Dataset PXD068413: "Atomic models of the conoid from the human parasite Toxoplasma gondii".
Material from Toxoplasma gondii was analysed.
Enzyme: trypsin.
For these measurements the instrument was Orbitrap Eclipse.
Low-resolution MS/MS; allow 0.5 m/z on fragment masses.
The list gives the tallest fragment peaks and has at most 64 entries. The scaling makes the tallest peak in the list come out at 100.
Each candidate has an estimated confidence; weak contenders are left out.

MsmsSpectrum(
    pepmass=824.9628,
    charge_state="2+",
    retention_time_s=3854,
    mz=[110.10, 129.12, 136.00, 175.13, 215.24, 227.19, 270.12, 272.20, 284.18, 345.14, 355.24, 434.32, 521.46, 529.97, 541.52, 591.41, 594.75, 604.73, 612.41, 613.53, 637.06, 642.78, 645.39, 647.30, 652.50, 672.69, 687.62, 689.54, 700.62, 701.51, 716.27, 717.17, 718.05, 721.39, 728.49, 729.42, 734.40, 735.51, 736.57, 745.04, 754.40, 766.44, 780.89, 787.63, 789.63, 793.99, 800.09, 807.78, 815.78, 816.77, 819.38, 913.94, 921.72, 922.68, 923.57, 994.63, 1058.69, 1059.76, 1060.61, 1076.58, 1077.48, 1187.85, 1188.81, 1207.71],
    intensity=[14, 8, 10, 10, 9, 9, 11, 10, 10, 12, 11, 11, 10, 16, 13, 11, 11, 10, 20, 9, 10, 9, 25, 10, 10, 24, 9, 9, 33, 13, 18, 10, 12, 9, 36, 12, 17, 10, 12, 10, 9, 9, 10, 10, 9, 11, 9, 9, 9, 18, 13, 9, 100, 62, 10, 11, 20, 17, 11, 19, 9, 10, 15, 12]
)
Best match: AFSGVEHPVIAGIVPR
Confidence in the match: 0.99
Mods: none; Monoisotopic mass: 1647.9097 Da; Share of listed intensity explained: 48%; Protein: Myosin heavy chain, putative (TGME49_208370, S8FC47); Location: 1052-1067; Order taken from the database: G4-V5, P8-I10, G12-V14
Labelled peaks: 175.13 y1; 272.20 y2; 541.52 y5; 612.41 y6; 921.72 y9; 1058.69 y10; 529.97 y10^2; 1187.85 y11; 672.69 y13^2; 716.27 y14^2; 789.63 y15^2; 591.41 b6; 728.49 b7; 345.14 b4-H2O; 434.32 a5; 700.62 a7; 110.10 H immonium; 613.53 y6+i; 729.42 b7+i; 922.68 y9+i